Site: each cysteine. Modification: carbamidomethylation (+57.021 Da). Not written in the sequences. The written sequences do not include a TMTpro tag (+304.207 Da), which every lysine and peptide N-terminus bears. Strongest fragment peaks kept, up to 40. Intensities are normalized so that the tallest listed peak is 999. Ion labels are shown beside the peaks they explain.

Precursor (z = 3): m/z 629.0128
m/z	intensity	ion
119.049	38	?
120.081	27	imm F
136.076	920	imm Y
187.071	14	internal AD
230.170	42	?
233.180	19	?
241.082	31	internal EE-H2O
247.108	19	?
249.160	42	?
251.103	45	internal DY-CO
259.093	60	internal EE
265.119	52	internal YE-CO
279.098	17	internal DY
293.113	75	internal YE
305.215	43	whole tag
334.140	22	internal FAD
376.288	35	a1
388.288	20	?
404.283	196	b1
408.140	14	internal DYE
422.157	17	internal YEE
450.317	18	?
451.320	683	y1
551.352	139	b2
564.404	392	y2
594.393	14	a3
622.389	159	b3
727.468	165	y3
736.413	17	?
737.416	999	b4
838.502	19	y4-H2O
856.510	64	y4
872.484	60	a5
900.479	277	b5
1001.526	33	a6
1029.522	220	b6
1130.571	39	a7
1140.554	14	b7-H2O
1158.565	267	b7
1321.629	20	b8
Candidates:
1) VFADYEEYIK | 0.99
Calculated mass: 1884.0166 Da
Protein: Glycogen phosphorylase, muscle form (Pygm, P09812)
Taxon: Rattus norvegicus
Neutral mass: 1884.017 Da
Residues the ladder does not order: none

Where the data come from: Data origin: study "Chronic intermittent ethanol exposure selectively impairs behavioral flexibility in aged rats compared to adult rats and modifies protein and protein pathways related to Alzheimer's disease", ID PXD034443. Organism of origin: Rattus norvegicus. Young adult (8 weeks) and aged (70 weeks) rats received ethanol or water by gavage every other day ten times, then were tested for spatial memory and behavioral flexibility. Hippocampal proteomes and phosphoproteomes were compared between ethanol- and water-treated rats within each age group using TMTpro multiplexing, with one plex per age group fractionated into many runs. Sample conditions: material: hippocampus; time: young adult (8 weeks old at start); tmt mix: ethanol gavage and water gavage rats; fraction: 2. The proteins had been digested by trypsin. The spectra were recorded on Q Exactive HF.